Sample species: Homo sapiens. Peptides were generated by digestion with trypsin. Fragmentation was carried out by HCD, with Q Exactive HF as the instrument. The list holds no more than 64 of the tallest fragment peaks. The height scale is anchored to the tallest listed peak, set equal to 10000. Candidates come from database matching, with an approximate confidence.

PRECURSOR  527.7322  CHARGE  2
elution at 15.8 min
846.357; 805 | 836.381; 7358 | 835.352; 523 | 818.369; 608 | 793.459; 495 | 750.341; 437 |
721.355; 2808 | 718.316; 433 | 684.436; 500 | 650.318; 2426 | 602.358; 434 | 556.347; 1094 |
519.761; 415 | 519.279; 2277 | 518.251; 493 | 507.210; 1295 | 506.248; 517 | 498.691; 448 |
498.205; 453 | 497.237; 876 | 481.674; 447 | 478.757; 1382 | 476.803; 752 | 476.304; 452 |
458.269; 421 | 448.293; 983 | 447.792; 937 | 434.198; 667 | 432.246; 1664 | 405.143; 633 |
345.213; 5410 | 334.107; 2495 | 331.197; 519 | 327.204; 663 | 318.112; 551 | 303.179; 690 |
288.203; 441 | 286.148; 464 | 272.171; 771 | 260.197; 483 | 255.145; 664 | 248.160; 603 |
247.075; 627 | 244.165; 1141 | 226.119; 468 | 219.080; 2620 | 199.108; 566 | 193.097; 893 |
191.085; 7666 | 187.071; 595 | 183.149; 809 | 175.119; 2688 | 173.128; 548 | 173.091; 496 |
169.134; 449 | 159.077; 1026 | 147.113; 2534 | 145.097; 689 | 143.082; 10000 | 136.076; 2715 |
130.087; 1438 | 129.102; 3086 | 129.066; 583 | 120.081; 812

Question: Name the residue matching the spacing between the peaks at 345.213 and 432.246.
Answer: For a gap of 87.033, the match is serine (S), with residue mass 87.032.

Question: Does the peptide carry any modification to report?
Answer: No, none to report.

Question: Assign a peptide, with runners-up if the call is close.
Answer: SMDAMSSPTK, very high, 99%

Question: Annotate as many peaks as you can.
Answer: 129.102 [y1-H2O] | 130.087 [y1-NH3] | 147.113 [y1] | 159.077 [int(DA-CO)] | 187.071 [int(DA)] | 191.085 [a2] | 199.108 [int(PT)] | 219.080 [b2] | 247.075 [int(MD)] | 248.160 [y2] | 318.112 [int(MDA)] | 327.204 [y3-H2O] | 334.107 [b3] | 345.213 [y3] | 405.143 [b4] | 432.246 [y4] | 519.279 [y5] | 650.318 [y6] | 721.355 [y7] | 818.369 [y8-H2O] | 836.381 [y8]

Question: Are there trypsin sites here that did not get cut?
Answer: Count: 0.

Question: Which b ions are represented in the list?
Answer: b2, b3 and b4.

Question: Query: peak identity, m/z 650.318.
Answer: What appears at m/z 650.318 is y6, namely the last 6 residues (MSSPTK), charge 1+.

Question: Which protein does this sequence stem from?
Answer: Microtubule-actin cross-linking factor 1, isoforms 1/2/3/4/5 (MACF1, Q9UPN3), residues 4490 to 4499.